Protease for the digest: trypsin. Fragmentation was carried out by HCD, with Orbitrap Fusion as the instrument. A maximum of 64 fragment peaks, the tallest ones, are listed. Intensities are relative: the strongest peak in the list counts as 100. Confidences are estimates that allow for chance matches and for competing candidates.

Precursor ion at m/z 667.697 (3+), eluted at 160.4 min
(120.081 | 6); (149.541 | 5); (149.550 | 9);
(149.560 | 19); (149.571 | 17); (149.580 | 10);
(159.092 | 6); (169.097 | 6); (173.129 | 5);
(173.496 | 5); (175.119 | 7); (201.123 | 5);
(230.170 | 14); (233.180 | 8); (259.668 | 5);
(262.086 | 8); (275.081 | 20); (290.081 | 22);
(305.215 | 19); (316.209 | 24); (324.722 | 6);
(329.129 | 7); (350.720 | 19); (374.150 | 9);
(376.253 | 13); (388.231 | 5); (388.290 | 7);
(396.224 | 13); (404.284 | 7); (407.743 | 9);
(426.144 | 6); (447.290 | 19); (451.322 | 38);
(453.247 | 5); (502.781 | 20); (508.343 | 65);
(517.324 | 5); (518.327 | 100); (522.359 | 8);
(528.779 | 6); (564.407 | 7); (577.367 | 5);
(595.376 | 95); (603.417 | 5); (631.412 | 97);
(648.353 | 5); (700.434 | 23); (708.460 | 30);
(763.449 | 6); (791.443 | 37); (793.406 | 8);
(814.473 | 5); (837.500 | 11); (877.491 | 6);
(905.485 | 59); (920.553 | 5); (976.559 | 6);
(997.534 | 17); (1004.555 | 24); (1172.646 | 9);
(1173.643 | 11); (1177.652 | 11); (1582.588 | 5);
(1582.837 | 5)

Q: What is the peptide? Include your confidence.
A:
1) [+304.2071]-AAALC[+57.0215]NVC[+57.0215]ELSGK[+304.2071] 0.99

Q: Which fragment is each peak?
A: {"int. LS-CO": 173.129, "int. LS": 201.123, "int. C[+57.0215]E-CO": 262.086, "int. C[+57.0215]N": 275.081, "int. C[+57.0215]E": 290.081, "whole tag": 305.215, "int. C[+57.0215]NV": 374.150, "b1": 376.253, "b2": 447.290, "y1": 451.322, "y2": 508.343, "b3": 518.327, "y3-H2O": 577.367, "y3": 595.376, "a4": 603.417, "b4": 631.412, "y4": 708.460, "a5": 763.449, "b5": 791.443, "y5": 837.500, "a6": 877.491, "b6": 905.485, "a7": 976.559, "y6": 997.534, "b7": 1004.555}

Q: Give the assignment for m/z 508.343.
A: m/z: 508.343 | Ion: y2 | Description: the last 2 residues (GK), charge 1+

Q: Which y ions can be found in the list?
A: y1, y2, y3, y4, y5 and y6.

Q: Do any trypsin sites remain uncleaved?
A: Missed cleavages: none.

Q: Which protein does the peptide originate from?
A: Trafficking protein particle complex subunit 11 (Trappc11, B2RXC1), residues 158 to 170.